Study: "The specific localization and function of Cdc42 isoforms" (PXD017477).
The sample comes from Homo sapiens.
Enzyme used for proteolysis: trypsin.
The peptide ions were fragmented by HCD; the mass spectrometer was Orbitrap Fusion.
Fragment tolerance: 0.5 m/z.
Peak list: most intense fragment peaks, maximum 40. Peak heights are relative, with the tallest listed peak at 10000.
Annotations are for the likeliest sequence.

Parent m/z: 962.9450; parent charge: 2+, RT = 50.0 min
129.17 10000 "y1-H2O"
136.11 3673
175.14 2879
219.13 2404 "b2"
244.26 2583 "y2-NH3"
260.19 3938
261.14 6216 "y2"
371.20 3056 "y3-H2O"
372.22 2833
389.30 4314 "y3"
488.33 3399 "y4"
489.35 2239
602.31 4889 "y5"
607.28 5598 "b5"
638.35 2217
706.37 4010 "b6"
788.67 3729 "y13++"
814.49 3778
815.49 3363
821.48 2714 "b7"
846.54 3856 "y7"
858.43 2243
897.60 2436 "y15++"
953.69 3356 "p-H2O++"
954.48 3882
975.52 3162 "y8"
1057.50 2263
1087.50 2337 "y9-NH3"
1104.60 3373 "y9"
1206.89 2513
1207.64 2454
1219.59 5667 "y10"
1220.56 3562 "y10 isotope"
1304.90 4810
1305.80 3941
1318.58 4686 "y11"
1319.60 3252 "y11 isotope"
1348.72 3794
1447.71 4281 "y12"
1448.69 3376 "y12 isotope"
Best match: MSMKEVDEQ(deam)MLNVQNK
Estimated probability: 0.98
Calculated monoisotopic mass: 1923.8740 Da | Mass error: +0.7 ppm | Explained intensity: 65% | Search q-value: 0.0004 | Precursor neutral mass: 1923.875 Da